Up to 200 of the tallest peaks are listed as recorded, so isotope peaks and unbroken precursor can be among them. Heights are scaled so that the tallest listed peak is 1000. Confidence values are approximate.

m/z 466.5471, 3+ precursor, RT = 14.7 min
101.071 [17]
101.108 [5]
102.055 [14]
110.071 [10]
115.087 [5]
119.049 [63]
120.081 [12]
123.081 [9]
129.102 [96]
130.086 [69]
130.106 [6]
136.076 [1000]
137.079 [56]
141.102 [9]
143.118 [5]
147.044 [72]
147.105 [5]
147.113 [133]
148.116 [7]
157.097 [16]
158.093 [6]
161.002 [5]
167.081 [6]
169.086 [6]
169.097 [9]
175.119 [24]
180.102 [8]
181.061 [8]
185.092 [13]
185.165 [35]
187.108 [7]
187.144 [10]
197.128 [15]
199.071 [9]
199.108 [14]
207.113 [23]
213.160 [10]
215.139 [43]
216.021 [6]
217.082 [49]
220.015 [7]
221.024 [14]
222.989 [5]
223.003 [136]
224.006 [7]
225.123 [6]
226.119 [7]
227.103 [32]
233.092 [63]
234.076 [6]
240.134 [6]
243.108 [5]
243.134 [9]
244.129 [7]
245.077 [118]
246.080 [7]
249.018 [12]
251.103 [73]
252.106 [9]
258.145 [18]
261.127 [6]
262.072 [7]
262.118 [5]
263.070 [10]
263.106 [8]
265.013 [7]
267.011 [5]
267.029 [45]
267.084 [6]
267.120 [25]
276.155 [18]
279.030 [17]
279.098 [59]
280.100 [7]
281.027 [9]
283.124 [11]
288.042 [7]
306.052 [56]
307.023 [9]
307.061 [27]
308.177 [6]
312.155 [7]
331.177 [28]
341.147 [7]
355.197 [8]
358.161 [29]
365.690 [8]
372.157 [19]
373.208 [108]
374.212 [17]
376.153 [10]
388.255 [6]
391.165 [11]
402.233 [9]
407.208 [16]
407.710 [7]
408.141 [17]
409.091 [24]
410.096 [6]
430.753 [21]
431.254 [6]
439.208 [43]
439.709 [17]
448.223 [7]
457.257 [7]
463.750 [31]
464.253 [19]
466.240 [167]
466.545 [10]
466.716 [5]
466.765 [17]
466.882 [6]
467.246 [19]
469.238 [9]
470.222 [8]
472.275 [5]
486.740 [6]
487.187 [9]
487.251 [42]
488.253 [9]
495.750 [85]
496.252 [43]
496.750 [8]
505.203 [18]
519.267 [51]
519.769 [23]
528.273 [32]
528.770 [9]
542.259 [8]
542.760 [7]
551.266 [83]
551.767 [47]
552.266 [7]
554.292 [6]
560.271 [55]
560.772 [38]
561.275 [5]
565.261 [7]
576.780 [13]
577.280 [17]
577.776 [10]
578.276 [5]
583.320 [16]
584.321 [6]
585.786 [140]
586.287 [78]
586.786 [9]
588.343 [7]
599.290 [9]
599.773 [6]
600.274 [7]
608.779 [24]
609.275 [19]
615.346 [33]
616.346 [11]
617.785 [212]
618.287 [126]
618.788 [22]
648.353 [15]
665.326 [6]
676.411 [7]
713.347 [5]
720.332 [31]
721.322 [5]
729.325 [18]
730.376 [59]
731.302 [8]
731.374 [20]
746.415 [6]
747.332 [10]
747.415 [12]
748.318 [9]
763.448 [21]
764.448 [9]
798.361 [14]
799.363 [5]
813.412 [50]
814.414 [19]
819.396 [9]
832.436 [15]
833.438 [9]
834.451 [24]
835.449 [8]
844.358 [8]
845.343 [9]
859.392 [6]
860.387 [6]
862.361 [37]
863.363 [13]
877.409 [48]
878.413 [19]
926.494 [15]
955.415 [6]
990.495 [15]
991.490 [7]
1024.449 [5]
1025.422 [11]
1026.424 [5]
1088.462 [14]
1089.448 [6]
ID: YDELM[Oxidation]DKNPEK [0.99]
Modified residues: oxidation on M5
Elemental formula: C59H92N14O23S
Theoretical neutral mass: 1396.6180 Da
Precursor mass error: +1.0 ppm
Bonds covered: 10 of 10
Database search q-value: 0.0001
Order not fixed by the main ion series: none
Peak assignments: imm. K = 101.11, imm. E = 102.06, y1-H2O = 129.10, y1-NH3 = 130.09, y1-H2O M+1 = 130.11, imm. Y = 136.08, imm. Y M+1 = 137.08, y1 = 147.11, y1 M+1 = 148.12, y3++ = 187.11, internal PE-CO = 199.11, internal EL-CO = 215.14, internal DE-CO = 217.08, internal EL-H2O = 225.12, internal PE = 227.10, internal EL = 243.13, y4++ = 244.13, internal DE = 245.08, internal DE M+1 = 246.08, a2 = 251.10, a2 M+1 = 252.11, y2-H2O = 258.15, internal LM[Oxidation] = 261.13, internal M[Oxidation]D = 263.07, y2 = 276.16, b2 = 279.10, b2 M+1 = 280.10, y5++ = 308.18, internal NPE = 341.15, y3-H2O = 355.20, internal DEL = 358.16, y6++ = 365.69, y3 = 373.21, y3 M+1 = 374.21, internal LM[Oxidation]D = 376.15, internal M[Oxidation]DK = 391.17, y7-CH4SO++ = 407.21, y7-CH4SO++ M+1 = 407.71, b3 = 408.14, y7++ = 439.21, y7++ M+1 = 439.71, y8-CH4SO++ = 463.75, y8-CH4SO++ M+1 = 464.25, p+++ = 466.55, p+++ M+1 = 466.88, y4-H2O = 469.24, y4-NH3 = 470.22, y8-H2O++ = 486.74, y4 = 487.25, y4 M+1 = 488.25, y8++ = 495.75, y8++ M+1 = 496.25, y8++ M+2 = 496.75, y9-CH4SO++ = 528.27, y9-CH4SO++ M+1 = 528.77, y9-H2O++ = 551.27, y9-H2O++ M+1 = 551.77, y9-H2O++ M+2 = 552.27, y9++ = 560.27, y9++ M+1 = 560.77, y9++ M+2 = 561.28, y10-CH4SO++ = 585.79, y10-CH4SO++ M+1 = 586.29, y10-CH4SO++ M+2 = 586.79, y10-H2O++ = 608.78, y10-H2O++ M+1 = 609.28, y5 = 615.35, y5 M+1 = 616.35, y10++ = 617.79, y10++ M+1 = 618.29, y10++ M+2 = 618.79, y6-NH3 = 713.35, y6 = 730.38, y6 M+1 = 731.37, y7-CH4SO = 813.41, y7-CH4SO M+1 = 814.41, y7-H2O = 859.39, y7 = 877.41, y7 M+1 = 878.41, y8-CH4SO = 926.49, y8 = 990.50, y8 M+1 = 991.49, b8 = 1025.42, b8 M+1 = 1026.42

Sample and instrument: The sample was digested using trypsin. Mass spectrometer Orbitrap Exploris 480, fragmentation HCD.